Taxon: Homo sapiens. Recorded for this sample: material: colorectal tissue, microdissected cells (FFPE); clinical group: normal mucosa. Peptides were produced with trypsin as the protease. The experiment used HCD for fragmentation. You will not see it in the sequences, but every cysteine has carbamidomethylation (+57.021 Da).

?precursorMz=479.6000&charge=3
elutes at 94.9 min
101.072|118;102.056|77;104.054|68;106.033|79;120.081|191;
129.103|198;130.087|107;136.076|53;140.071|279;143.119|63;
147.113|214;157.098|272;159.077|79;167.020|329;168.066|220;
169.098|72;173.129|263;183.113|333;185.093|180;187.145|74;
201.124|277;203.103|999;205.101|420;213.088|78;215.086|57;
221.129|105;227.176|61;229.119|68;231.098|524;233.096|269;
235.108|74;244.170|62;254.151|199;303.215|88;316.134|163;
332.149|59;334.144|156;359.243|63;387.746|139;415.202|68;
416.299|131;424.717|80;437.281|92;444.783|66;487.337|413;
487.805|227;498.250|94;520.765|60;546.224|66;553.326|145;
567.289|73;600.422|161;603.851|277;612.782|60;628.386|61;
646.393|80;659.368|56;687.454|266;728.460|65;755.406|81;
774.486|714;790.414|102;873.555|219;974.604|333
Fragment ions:
147.11,y(1)
303.22,y(2)
416.30,y(3)
487.34,y(4)
244.17,y(4)(2+)
600.42,y(5)
687.45,y(6)
774.49,y(7)
387.75,y(7)(2+)
873.56,y(8)
437.28,y(8)(2+)
974.60,y(9)
487.81,y(9)(2+)
553.33,y(10)(2+)
603.85,y(11)(2+)
231.10,b(2)
332.15,b(3)
129.10,y(1)-H2O
130.09,y(1)-NH3
659.37,y(12)-H2O(2+)
213.09,b(2)-H2O
546.22,b(5)-H2O
203.10,a(2)
173.13,internal TV-CO
183.11,internal TV-H2O
201.12,internal TV
205.10,internal TM-CO
215.09,internal TM-H2O
233.10,internal TM
316.13,internal TMT-H2O
334.14,internal TMT
102.06,E immonium
104.05,M immonium
Putative IDs:
1. TETMTVSSLAIRK (confidence 0.99)
PTMs: none
Precursor error: +5.4 ppm
Share of listed intensity explained: 69%
Backbone bonds with an ion: 11 of 12
Measured neutral mass: 1435.778 Da
Residues the ladder does not order: T1-E2